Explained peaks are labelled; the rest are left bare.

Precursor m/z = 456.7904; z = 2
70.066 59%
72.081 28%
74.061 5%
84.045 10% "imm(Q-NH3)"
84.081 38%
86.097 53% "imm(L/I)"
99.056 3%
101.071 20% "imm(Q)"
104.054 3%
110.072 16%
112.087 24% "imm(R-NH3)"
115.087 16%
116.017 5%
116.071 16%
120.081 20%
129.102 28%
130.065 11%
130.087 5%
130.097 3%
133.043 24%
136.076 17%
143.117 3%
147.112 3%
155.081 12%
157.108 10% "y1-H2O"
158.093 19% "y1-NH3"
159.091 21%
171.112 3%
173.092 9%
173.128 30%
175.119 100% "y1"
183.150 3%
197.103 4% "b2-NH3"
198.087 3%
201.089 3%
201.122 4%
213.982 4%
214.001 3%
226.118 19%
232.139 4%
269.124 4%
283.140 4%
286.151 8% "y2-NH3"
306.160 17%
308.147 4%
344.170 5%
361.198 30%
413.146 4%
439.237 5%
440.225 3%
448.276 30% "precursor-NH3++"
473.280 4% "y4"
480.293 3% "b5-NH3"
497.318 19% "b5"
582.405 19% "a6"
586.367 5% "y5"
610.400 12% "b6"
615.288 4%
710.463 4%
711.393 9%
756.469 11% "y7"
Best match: RGLIGIQR
Chance of being right: 99%
Explained intensity: 41%; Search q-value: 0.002

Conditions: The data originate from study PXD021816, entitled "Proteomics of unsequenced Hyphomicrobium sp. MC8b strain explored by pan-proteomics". Organism of origin: Hyphomicrobium sp. MC8b. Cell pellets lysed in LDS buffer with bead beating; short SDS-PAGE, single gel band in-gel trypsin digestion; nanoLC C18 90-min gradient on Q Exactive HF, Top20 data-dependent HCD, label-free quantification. Sample conditions: strain: MC8b; material: cells; medium: mineral minimal medium; time: exponential phase; genome: PRJEB40967. The digestion used trypsin. The mass spectrometer was Q Exactive HF.